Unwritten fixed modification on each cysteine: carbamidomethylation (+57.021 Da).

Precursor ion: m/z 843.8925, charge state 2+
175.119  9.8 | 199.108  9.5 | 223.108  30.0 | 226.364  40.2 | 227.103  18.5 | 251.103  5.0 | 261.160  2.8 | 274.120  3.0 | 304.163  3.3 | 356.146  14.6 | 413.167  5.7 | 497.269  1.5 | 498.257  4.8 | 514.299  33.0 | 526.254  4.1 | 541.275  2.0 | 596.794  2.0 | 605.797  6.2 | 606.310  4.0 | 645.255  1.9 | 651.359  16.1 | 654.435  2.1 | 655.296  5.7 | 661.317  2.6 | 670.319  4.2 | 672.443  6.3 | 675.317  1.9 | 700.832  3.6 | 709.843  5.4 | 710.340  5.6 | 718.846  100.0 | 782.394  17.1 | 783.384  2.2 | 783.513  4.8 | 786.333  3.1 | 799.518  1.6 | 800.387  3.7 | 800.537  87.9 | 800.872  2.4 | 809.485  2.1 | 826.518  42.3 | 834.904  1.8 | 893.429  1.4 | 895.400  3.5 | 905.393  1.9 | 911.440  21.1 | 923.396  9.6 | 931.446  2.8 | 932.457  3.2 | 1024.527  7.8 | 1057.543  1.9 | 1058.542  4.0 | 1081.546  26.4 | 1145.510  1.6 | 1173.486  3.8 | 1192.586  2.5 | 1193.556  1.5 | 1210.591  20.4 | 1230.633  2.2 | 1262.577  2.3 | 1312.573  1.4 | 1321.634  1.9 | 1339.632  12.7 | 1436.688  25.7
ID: SYPEEGLEMHPLER, probability 0.99
Elemental formula: C73H111N19O25S | Theoretical neutral mass: 1685.7719 Da | Precursor mass error: -0.9 ppm | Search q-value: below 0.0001 | Neutral mass: 1685.770 Da | Order not shown by the fragments: P11-L12
Identified fragments:
175.119  9.8 <y1> | 199.108  9.5 <int. PE-CO> | 223.108  30.0 <a2> | 226.364  40.2 <none> | 227.103  18.5 <int. PE> | 251.103  5.0 <b2> | 261.160  2.8 <none> | 274.120  3.0 <none> | 304.163  3.3 <y2> | 356.146  14.6 <int. PEE> | 413.167  5.7 <int. PEEG> | 497.269  1.5 <y4-NH3> | 498.257  4.8 <none> | 514.299  33.0 <y4> | 526.254  4.1 <int. PEEGL> | 541.275  2.0 <y9++> | 596.794  2.0 <y10-H2O++> | 605.797  6.2 <y10++> | 606.310  4.0 <none> | 645.255  1.9 <b6-H2O> | 651.359  16.1 <y5> | 654.435  2.1 <none> | 655.296  5.7 <int. PEEGLE> | 661.317  2.6 <y11-H2O++> | 670.319  4.2 <y11++> | 672.443  6.3 <none> | 675.317  1.9 <none> | 700.832  3.6 <none> | 709.843  5.4 <y12-H2O++> | 710.340  5.6 <y12-NH3++> | 718.846  100.0 <y12++> | 782.394  17.1 <y6> | 783.384  2.2 <none> | 783.513  4.8 <none> | 786.333  3.1 <none> | 799.518  1.6 <none> | 800.387  3.7 <y13++> | 800.537  87.9 <none> | 800.872  2.4 <none> | 809.485  2.1 <none> | 826.518  42.3 <none> | 834.904  1.8 <none> | 893.429  1.4 <y7-H2O> | 895.400  3.5 <none> | 905.393  1.9 <b8> | 911.440  21.1 <y7> | 923.396  9.6 <none> | 931.446  2.8 <none> | 932.457  3.2 <none> | 1024.527  7.8 <y8> | 1057.543  1.9 <none> | 1058.542  4.0 <none> | 1081.546  26.4 <y9> | 1145.510  1.6 <none> | 1173.486  3.8 <b10> | 1192.586  2.5 <y10-H2O> | 1193.556  1.5 <y10-NH3> | 1210.591  20.4 <y10> | 1230.633  2.2 <none> | 1262.577  2.3 <none> | 1312.573  1.4 <none> | 1321.634  1.9 <y11-H2O> | 1339.632  12.7 <y11> | 1436.688  25.7 <y12>

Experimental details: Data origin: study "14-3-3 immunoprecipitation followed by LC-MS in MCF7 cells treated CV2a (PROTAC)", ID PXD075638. Sample: Homo sapiens. Conditions of this sample: strain: MCF7; material: cells; extract: pan-14-3-3 immunoprecipitation. Proteins were proteolysed with trypsin. Acquired on Orbitrap Exploris 480 with HCD.